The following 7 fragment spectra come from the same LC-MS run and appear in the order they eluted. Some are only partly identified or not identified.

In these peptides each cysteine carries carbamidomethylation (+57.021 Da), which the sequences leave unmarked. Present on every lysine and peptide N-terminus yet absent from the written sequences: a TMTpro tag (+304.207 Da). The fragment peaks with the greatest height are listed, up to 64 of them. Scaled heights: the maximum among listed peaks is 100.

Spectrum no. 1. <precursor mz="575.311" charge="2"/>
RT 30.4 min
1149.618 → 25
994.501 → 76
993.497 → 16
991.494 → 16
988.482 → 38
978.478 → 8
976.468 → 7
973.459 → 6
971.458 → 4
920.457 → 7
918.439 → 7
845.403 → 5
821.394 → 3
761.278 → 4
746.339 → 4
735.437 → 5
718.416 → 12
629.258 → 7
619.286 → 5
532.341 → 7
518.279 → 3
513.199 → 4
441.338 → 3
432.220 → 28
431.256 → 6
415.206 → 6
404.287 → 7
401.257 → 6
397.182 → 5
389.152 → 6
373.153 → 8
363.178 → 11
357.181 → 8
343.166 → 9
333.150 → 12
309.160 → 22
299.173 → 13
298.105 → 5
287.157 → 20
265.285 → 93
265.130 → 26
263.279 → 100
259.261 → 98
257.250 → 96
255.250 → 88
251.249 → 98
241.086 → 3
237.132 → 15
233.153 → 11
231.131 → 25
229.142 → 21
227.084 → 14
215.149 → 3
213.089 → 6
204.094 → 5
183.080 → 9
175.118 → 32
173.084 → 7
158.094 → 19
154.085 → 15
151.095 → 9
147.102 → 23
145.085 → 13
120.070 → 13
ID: not identified

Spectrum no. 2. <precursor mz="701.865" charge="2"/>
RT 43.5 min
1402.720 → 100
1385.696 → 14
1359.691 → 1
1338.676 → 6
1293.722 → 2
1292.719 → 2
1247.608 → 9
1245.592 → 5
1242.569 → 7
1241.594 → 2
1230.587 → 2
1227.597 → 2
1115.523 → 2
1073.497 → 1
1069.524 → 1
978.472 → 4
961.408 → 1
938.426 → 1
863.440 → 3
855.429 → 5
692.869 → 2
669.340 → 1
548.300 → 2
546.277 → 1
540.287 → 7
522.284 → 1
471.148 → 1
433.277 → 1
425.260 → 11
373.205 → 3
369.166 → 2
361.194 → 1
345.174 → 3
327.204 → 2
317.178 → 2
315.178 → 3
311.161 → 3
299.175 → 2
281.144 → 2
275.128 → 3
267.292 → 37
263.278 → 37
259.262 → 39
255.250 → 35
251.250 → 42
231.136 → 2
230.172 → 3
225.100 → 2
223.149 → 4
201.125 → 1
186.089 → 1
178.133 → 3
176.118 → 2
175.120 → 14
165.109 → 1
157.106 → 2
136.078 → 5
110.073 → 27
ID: QDVTDDHIR
Confidence: 0.70
Competing matches: something else [0.30]
Ions assigned: 175.120 (y1) | 425.260 (y3) | 540.287 (y4) | 855.429 (y7) | 433.277 (b1) | 548.300 (b2) | 863.440 (b5) | 978.472 (b6) | 1115.523 (b7) | 157.106 (y1-H2O) | 1402.720 (parent) | 110.073 (imm(H))

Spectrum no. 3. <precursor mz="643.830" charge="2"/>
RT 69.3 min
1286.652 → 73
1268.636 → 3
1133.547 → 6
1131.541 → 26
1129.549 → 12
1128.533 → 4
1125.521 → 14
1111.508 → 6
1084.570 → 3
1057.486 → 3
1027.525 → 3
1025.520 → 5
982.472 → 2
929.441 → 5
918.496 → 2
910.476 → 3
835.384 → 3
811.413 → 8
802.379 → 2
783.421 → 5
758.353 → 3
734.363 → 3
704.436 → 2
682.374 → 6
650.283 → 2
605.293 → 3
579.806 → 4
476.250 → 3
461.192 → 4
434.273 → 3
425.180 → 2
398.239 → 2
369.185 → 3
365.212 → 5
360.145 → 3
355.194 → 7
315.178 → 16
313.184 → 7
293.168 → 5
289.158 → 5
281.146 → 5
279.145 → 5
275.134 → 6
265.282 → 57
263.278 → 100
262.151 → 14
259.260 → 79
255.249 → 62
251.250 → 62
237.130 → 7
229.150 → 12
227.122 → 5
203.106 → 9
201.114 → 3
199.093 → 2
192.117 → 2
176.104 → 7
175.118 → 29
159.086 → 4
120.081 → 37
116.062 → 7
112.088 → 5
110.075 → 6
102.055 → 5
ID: FTEEVDSR
Confidence: 0.70
Competing matches: something else [0.30]
Ions assigned: 175.118 (y1) | 262.151 (y2) | 476.250 (y4) | 605.293 (y5) | 835.384 (y7) | 682.374 (b3) | 811.413 (b4) | 910.476 (b5) | 1025.520 (b6) | 360.145 (y3-NH3) | 783.421 (a4) | 1286.652 (parent) | 102.055 (imm(E)) | 112.088 (imm(R-NH3)) | 120.081 (imm(F))

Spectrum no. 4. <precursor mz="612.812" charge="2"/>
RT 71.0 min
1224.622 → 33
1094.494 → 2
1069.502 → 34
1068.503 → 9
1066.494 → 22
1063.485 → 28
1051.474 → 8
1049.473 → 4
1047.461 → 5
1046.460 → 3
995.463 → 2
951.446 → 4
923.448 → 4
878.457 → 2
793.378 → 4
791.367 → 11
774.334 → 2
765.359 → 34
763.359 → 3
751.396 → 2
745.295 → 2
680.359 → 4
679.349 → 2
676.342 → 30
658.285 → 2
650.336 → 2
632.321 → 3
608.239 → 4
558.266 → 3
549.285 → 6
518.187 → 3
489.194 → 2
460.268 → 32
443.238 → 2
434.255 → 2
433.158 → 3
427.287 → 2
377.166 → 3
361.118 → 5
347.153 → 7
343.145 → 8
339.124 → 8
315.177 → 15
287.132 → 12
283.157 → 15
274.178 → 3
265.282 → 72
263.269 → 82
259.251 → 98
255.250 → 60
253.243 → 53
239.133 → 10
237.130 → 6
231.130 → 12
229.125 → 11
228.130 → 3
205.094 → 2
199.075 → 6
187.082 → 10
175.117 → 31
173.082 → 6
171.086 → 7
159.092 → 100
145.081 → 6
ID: EDTDWVR
Confidence: 0.98
Chemical formula: C47[13C]7H82N12[15N]2O18; Calculated mass: 1223.6107 Da; Cleavages seen: 6 of 6; Order taken from the database: none
Ions assigned: 175.117 (y1) | 460.268 (y3) | 676.342 (y5) | 791.367 (y6) | 434.255 (b1) | 549.285 (b2) | 650.336 (b3) | 765.359 (b4) | 951.446 (b5) | 443.238 (y3-NH3) | 558.266 (y4-NH3) | 774.334 (y6-NH3) | 632.321 (b3-H2O) | 923.448 (a5) | 1224.622 (parent) | 518.187 (int. DTDW) | 159.092 (imm(W))

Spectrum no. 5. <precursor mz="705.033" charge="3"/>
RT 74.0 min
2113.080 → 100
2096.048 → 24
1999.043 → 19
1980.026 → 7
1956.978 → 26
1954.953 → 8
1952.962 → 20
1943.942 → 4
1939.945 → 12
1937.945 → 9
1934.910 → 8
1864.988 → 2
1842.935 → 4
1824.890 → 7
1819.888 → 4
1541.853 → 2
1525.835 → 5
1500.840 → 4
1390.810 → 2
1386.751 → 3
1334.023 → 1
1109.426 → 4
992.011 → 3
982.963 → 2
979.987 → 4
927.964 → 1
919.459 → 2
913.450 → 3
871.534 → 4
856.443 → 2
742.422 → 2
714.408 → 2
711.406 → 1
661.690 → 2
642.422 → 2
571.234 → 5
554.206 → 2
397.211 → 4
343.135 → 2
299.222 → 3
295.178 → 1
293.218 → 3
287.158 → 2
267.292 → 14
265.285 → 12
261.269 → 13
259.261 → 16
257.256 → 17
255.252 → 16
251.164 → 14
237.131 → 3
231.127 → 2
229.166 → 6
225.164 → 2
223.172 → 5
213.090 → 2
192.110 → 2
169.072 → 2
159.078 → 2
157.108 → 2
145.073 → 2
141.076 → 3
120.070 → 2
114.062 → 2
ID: VVRPDSELGERPPEDN
Confidence: 0.60
Competing matches: something else [0.40]
Ions assigned: 571.234 (y5) | 871.534 (b5) | 1386.751 (b10) | 554.206 (y5-NH3) | 642.422 (b3-NH3) | 1525.835 (b11-NH3) | 2113.080 (parent)

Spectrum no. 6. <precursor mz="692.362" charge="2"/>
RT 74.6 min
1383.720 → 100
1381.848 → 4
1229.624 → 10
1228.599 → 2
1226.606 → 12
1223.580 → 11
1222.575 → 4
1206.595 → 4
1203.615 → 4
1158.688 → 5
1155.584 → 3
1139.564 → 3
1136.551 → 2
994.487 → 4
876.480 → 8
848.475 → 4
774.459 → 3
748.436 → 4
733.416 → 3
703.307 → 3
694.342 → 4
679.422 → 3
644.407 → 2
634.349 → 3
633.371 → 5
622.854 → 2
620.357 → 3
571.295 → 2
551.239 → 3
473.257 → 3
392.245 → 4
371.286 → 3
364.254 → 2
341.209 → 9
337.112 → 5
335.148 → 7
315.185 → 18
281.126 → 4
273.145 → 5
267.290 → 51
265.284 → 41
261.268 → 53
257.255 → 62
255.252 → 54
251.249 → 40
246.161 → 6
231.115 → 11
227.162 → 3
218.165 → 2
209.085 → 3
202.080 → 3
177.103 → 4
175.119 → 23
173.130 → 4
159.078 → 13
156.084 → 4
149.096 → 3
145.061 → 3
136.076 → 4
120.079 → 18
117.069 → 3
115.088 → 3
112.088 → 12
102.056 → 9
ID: none found

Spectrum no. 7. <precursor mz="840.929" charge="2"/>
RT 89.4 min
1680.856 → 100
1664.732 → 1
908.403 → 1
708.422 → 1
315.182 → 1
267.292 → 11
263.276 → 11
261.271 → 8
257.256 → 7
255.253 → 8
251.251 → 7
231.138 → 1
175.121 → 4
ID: GEQECVLGLTDR
Confidence: 0.60
Competing matches: something else [0.40]
Ions assigned: 175.121 (y1) | 908.403 (b5) | 1680.856 (parent)

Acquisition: Sample: Cricetulus griseus. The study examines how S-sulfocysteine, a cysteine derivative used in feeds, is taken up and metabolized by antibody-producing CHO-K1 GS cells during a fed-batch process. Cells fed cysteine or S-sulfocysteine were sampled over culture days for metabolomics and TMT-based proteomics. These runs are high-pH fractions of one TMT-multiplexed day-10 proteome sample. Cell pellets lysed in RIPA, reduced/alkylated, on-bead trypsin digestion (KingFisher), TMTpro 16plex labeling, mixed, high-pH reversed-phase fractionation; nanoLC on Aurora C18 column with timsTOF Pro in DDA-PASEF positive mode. Cleaved with trypsin. Instrument for these spectra: timsTOF Pro.